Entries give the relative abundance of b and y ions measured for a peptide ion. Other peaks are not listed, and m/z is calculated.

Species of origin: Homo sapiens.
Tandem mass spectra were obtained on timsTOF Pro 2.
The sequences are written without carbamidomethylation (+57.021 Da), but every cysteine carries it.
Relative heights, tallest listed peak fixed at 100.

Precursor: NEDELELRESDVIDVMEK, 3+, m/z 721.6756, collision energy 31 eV
<pre>
359.120,12.2 "b3"
407.196,28.9 "y3"
488.162,76.7 "b4"
506.264,24.4 "y4"
601.246,56.7 "b5"
621.291,33.3 "y5"
660.827,27.8 "y11^2+"
715.326,60.0 "b12^2+"
717.369,63.3 "y12^2+"
734.375,65.6 "y6"
781.890,73.3 "y13^2+"
838.432,12.2 "y14^2+"
902.953,65.6 "y15^2+"
960.467,100.0 "y16^2+"
1024.988,60.0 "y17^2+"
1035.503,34.4 "y9"
</pre>

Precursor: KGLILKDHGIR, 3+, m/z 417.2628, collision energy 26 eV
<pre>
299.208,97.7 "b3"
345.224,51.1 "y3"
482.283,100.0 "y4"
597.310,30.7 "y5"
725.405,27.3 "y6"
838.489,58.0 "y7"
951.573,12.5 "y8"
</pre>

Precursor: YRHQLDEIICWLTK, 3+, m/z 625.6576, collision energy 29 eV
<pre>
248.160,37.8 "y2"
293.148,48.7 "b4^2+"
349.690,100.0 "b5^2+"
361.245,38.6 "y3"
407.204,65.5 "b6^2+"
410.723,36.1 "y6^2+"
457.231,43.7 "b3"
471.725,62.2 "b7^2+"
528.267,52.9 "b8^2+"
547.324,17.7 "y4"
584.809,24.4 "b9^2+"
585.289,38.6 "b4"
698.373,52.9 "b5"
707.354,67.2 "y5"
813.400,40.3 "b6"
814.406,34.4 "b12^2+"
820.439,54.6 "y6"
856.451,55.5 "y13^2+"
933.523,18.5 "y7"
942.443,41.2 "b7"
1055.527,33.6 "b8"
1062.565,38.6 "y8"
1168.611,26.9 "b9"
1177.592,21.0 "y9"
1290.676,23.5 "y10"
1328.642,45.4 "b10"
</pre>

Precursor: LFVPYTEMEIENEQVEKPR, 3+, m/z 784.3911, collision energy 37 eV
<pre>
261.160,100.0 "b2"
272.172,45.3 "y2"
360.228,24.5 "b3"
400.267,40.6 "y3"
500.265,22.6 "y8^2+"
529.309,49.0 "y4"
564.786,35.8 "y9^2+"
620.344,56.6 "b5"
621.328,43.4 "y10^2+"
628.378,21.7 "y5"
685.849,50.9 "y11^2+"
751.369,59.4 "y12^2+"
756.436,38.7 "y6"
866.415,10.4 "y14^2+"
885.479,20.8 "y7"
947.946,44.3 "y15^2+"
981.475,50.9 "b8"
996.473,70.8 "y16^2+"
999.522,26.4 "y8"
1046.007,23.6 "y17^2+"
1128.564,9.4 "y9"
1241.648,14.1 "y10"
1370.691,42.5 "y11"
</pre>

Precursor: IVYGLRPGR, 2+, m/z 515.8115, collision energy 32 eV
<pre>
329.193,59.3 "y3"
433.245,89.8 "b4"
598.378,76.3 "y5"
655.400,49.1 "y6"
702.430,59.3 "b6"
799.482,37.3 "b7"
818.463,100.0 "y7"
856.504,39.0 "b8"
917.532,44.1 "y8"
</pre>

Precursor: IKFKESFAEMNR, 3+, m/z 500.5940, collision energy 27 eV
<pre>
242.186,12.3 "b2"
289.162,24.7 "y2"
384.179,69.1 "y6^2+"
389.255,72.9 "b3"
420.202,59.3 "y3"
440.750,35.8 "b7^2+"
549.245,66.7 "y4"
556.264,54.3 "y9^2+"
620.282,79.0 "y5"
629.798,30.9 "y10^2+"
646.392,100.0 "b5"
693.845,28.4 "y11^2+"
767.350,65.4 "y6"
854.383,28.4 "y7"
880.493,32.1 "b7"
951.530,55.6 "b8"
983.425,81.5 "y8"
1111.520,12.3 "y9"
1258.589,29.6 "y10"
</pre>

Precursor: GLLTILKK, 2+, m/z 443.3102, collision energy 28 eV
<pre>
275.208,49.7 "y2"
385.245,5.8 "b4"
388.292,100.0 "y3"
498.329,45.6 "b5"
501.376,53.8 "y4"
602.424,99.4 "y5"
715.508,45.0 "y6"
</pre>

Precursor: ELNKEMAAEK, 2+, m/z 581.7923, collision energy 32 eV
<pre>
243.134,13.3 "b2"
347.193,12.0 "y3"
418.230,84.3 "y4"
485.272,51.8 "b4"
549.270,24.1 "y5"
614.314,37.4 "b5"
678.313,100.0 "y6"
806.408,68.7 "y7"
816.392,28.9 "b7"
887.429,13.3 "b8"
920.451,50.6 "y8"
1016.472,12.0 "b9"
1033.535,12.0 "y9"
</pre>

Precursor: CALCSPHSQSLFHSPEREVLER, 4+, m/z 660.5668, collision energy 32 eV
<pre>
232.075,81.5 "b2"
345.159,93.8 "b3"
401.233,86.1 "y6^2+"
516.314,52.3 "y4"
557.796,18.5 "y9^2+"
621.274,64.6 "b11^2+"
626.326,46.1 "y10^2+"
756.402,100.0 "y12^2+"
799.918,20.0 "y13^2+"
863.947,38.5 "y14^2+"
907.463,100.0 "y15^2+"
919.901,15.4 "b16^2+"
1024.519,56.9 "y17^2+"
1068.035,78.5 "y18^2+"
</pre>

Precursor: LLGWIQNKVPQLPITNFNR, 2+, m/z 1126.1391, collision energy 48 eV
<pre>
470.276,14.1 "b4"
550.273,100.0 "y4"
583.360,14.1 "b5"
861.458,60.5 "y7"
974.542,32.4 "y8"
1052.625,84.5 "b9"
1199.653,73.2 "y10"
1298.722,14.1 "y11"
1390.821,16.9 "b12"
</pre>

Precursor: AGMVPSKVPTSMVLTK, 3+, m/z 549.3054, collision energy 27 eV
<pre>
260.106,58.3 "b3"
359.175,31.6 "b4"
361.245,12.7 "y3"
456.228,44.3 "b5"
460.313,81.0 "y4"
552.328,38.0 "y10^2+"
591.353,51.9 "y5"
595.844,55.7 "y11^2+"
644.371,100.0 "y12^2+"
671.354,12.7 "b7"
678.385,13.9 "y6"
770.423,58.3 "b8"
779.433,17.7 "y7"
876.486,60.7 "y8"
975.554,15.2 "y9"
1190.681,13.9 "y11"
</pre>

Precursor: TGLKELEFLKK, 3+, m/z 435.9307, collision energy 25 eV
<pre>
275.208,10.4 "y2"
400.255,22.9 "b4"
517.816,61.5 "y8^2+"
529.298,83.3 "b5"
535.360,79.2 "y4"
574.358,10.4 "y9^2+"
602.869,100.0 "y10^2+"
642.382,38.5 "b6"
664.403,50.0 "y5"
771.425,31.2 "b7"
777.487,26.0 "y6"
906.529,10.4 "y7"
918.493,10.4 "b8"
1034.625,36.5 "y8"
</pre>

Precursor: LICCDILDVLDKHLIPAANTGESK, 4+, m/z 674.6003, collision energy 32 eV
<pre>
227.175,3.6 "b2"
234.145,5.9 "y2"
363.187,5.6 "y3"
387.206,19.5 "b3"
420.209,14.9 "y4"
437.717,87.1 "y9^2+"
494.259,5.4 "y10^2+"
521.257,17.6 "y5"
547.237,5.8 "b4"
619.330,4.6 "y12^2+"
635.299,17.4 "y6"
662.264,18.8 "b5"
683.378,3.1 "y13^2+"
706.337,27.1 "y7"
740.891,7.9 "y14^2+"
775.348,15.9 "b6"
777.374,17.9 "y8"
797.433,8.9 "y15^2+"
798.400,28.9 "b13^2+"
846.968,4.3 "y16^2+"
854.942,11.7 "b14^2+"
874.427,100.0 "y9"
888.432,3.4 "b7"
904.481,18.2 "y17^2+"
911.484,6.4 "b15^2+"
960.010,3.5 "b16^2+"
961.023,9.4 "y18^2+"
987.511,10.6 "y10"
1003.459,5.9 "b8"
1017.565,4.6 "y19^2+"
1075.079,6.7 "y20^2+"
1088.069,1.3 "b19^2+"
1100.595,11.5 "y11"
1102.527,7.4 "b9"
1155.094,10.6 "y21^2+"
1215.611,5.3 "b10"
1235.109,1.6 "y22^2+"
1237.654,3.0 "y12"
1330.638,3.1 "b11"
1365.749,4.1 "y13"
1458.733,1.4 "b12"
1480.775,5.5 "y14"
1595.792,4.7 "b13"
1692.928,2.5 "y16"
</pre>